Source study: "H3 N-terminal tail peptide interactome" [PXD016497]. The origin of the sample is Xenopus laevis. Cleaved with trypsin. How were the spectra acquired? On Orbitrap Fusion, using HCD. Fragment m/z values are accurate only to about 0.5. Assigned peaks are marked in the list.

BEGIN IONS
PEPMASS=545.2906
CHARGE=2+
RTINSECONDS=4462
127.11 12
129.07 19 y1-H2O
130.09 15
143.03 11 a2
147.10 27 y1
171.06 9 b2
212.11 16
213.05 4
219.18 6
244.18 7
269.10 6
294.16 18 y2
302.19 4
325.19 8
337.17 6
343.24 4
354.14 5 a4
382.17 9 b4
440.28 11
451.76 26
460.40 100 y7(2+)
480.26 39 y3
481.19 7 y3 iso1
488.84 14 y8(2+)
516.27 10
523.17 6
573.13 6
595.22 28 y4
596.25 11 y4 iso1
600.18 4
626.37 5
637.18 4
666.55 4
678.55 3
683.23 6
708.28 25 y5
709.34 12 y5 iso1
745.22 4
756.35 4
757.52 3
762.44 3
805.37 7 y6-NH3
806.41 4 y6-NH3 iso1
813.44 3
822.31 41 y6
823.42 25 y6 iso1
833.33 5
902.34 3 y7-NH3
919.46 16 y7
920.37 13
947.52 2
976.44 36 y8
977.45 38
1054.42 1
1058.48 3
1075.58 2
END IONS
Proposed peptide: LGPNLDWFK
Estimated probability: 0.99
Other contenders: none in contention
Modifications: none | Molecular formula: C53H76N12O13 | Bonds covered: 8 of 8 | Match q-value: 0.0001